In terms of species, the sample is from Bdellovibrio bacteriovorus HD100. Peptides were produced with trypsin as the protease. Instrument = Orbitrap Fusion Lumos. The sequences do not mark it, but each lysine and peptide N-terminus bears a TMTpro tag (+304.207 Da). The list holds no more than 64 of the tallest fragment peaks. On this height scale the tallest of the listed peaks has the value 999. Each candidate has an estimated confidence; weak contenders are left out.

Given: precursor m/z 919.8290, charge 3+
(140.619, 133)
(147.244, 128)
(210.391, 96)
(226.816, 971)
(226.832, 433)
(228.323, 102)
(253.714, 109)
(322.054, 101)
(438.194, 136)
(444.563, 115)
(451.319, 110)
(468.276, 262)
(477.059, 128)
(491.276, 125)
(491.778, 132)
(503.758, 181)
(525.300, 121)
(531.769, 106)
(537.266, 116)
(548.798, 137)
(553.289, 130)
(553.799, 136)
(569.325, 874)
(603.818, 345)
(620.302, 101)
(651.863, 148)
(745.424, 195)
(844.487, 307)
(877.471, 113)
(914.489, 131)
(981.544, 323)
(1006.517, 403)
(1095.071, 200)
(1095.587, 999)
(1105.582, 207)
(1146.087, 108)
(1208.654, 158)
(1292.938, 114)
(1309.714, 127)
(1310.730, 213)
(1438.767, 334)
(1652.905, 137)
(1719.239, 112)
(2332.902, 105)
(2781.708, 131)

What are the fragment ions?
844.487 y7 | 981.544 y8 +H | 491.276 y8^2+ | 1095.587 y9 +N | 1309.714 y11 +TI | 1438.767 y12 +E | 1652.905 y14 +TI | 1095.071 y20^2+ | 468.276 b1 +Y | 569.325 b2 +T | 877.471 b6 | 1006.517 b7 +E | 1105.582 b8 +V | 745.424 b4-H2O | 438.194 PPGGE internal | 537.266 PPGGEV internal | 491.778 y8^2+ M+1

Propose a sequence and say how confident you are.
YTPPGGEVTIETINHTENVIIR - near certain, 99%

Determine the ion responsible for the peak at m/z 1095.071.
The peak at m/z 1095.071 is the ion y20^2+, which here means the last 20 residues (PPGGEVTIETINHTENVIIR), charge 2+.